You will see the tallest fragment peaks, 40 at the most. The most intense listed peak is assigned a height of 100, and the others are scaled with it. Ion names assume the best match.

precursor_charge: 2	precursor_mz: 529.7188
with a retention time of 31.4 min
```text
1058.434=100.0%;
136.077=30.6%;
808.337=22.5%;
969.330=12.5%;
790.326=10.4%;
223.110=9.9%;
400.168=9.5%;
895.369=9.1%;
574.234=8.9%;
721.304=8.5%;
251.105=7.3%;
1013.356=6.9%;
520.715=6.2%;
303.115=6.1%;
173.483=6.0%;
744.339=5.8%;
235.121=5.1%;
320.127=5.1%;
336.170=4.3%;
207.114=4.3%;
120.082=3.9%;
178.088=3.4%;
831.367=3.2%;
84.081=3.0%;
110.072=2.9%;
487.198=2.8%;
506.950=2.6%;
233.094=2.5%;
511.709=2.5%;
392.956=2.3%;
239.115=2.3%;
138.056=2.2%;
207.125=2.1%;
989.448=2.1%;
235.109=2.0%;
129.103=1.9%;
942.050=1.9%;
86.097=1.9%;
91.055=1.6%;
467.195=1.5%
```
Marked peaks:
| m/z | ion |
|---|---|
| 303.115 | y2 +HM(ox) |
| 400.168 | y3 +P |
| 487.198 | y4 +S |
| 574.234 | y5 +S |
| 721.304 | y6 +F |
| 808.337 | y7 +S |
| 895.369 | y8 +S |
| 251.105 | b2 +YS |
| 239.115 | y2-CH4SO |
| 336.170 | y3-CH4SO |
| 744.339 | y7-CH4SO |
| 790.326 | y7-H2O |
| 831.367 | y8-CH4SO |
| 233.094 | b2-H2O |
| 320.127 | b3-H2O |
| 467.195 | b4-H2O |
| 223.110 | a2 |
| 520.715 | parent-H2O^2 |
| 1058.434 | parent |
| 207.114 | SF-CO internal |
| 207.125 | PH-CO internal |
| 235.109 | SF internal |
| 235.121 | PH internal |
| 110.072 | immonium H |
| 120.082 | immonium F |
| 136.077 | immonium Y |
Proposed peptide: YSSFSSPHM(ox) (firm, 99%)
Cleavages seen: 7 of 8
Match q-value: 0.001
Protein: DBIRD complex subunit ZNF326 (ZNF326, Q5BKZ1)
Order not shown by the fragments: H8-M9

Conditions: Biological source: Homo sapiens. Sample conditions: run type: fraction series; strain: SK-N-MC expressing HLA-A*02:01; material: cells; health: Ewing sarcoma; treatment: untreated; extract: HLA class I peptides (bb7.2 immunoprecipitation); fraction: 6. Protease treatment was omitted before the peptides were measured. Instrument = Orbitrap Fusion.